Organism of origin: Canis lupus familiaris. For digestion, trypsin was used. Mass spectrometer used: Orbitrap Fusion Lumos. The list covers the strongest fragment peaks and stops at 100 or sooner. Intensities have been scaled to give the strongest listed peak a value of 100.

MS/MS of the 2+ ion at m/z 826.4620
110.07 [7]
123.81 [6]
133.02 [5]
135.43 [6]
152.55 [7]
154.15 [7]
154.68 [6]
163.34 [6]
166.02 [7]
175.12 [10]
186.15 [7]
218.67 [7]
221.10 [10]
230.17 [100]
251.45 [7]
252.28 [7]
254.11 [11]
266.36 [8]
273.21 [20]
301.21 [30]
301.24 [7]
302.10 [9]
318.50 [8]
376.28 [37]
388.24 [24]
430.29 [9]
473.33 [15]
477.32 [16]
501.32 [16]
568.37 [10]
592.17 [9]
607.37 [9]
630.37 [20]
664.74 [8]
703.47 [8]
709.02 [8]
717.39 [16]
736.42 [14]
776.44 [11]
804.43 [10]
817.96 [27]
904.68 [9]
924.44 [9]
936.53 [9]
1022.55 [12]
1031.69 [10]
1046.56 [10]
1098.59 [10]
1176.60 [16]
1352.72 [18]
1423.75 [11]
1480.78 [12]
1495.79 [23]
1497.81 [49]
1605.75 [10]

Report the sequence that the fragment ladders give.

The precursor ion (m/z 826.4620, charge 2+) has a neutral mass of 1650.909 Da.

For the y series, read from the C-terminus and start from water plus a proton (19.018):
y1 376.28: +357.26 = K(+229.16)
y2 477.32: +101.04 = T
y 1022.55: +545.23 = residues not identified by this step
From: last y ion; to: whole peptide (MH+); difference: 629.37 = residues not identified by this step

b series, N-terminal end first, starting from the mass of a proton (1.007):
b1 301.21: +300.20 = A with the terminal +229.16
b2 388.24: +87.03 = S
b3 501.32: +113.08 = L/I
b4 630.37: +129.05 = E
b5 717.39: +87.02 = S
b6 804.43: +87.04 = S
b8 1046.56: +242.13 = perhaps E + L/I (order unknown)
Last b ion to MH+ minus water: 587.35 = residues not identified by this step

Between the cleavages of b 1046.56 and y 477.32, by the precursor mass: 129.04 = E

Result: (+229.16)-ASLESS{242.13}ETK(+229.16), incomplete where a mass is shown. L = Leu or Ile.

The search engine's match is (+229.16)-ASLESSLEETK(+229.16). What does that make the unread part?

The gap of 242.13 is LE, calculated 242.127.
The whole peptide comes to 1650.908 Da, against 1650.909 measured.

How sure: 99%
Marked peaks: tag ion at 230.17; a1 at 273.21; b1 at 301.21; y1 at 376.28; b2 at 388.24; a3 at 473.33; y2 at 477.32; b3 at 501.32; b4 at 630.37; b5 at 717.39; a6 at 776.44; b6 at 804.43; y7 at 1022.55; b8 at 1046.56